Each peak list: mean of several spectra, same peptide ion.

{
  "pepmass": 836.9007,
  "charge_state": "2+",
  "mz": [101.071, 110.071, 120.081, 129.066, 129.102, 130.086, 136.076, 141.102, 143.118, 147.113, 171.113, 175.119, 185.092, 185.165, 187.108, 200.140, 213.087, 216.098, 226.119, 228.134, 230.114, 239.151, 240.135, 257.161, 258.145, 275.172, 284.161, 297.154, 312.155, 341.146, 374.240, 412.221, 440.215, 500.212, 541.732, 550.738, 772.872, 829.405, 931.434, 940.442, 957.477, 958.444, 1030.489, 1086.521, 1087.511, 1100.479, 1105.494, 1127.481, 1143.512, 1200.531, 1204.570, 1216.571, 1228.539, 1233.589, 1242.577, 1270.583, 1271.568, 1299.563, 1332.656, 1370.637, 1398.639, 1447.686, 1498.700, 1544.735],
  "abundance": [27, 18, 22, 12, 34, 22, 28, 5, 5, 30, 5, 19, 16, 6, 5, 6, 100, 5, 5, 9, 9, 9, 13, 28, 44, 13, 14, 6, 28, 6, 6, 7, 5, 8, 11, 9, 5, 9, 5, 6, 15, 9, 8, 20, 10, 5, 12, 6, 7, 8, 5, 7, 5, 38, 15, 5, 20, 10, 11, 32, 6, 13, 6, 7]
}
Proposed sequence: GAPDVFEQFNTAVQK with a sodium ion in place of a proton (+21.982 Da); the site is not settled
Estimated confidence: very strong, 98%
Fragment assignments: y1 = 147.11, y2 = 275.17, y3 = 374.24, y9 = 1086.52, y10 = 1233.59, y11 = 1332.66, y12 = 1447.69, y13 = 1544.74, y13^2+ = 772.87, b2 = 129.07, b3 = 226.12, b4 = 341.15, b5 = 440.22, b10 = 1127.48, b12 = 1299.56, b13 = 1398.64, y1-H2O = 129.10, y1-NH3 = 130.09, y2-H2O = 257.16, y2-NH3 = 258.15, y10-NH3 = 1216.57, a2 = 101.07, a5 = 412.22, a12 = 1271.57, a13 = 1370.64, int(PDV) = 312.16, imm(F) = 120.08, y9 isotope = 1087.51

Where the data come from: The sample derives from Escherichia coli. The peptide ions were fragmented by HCD.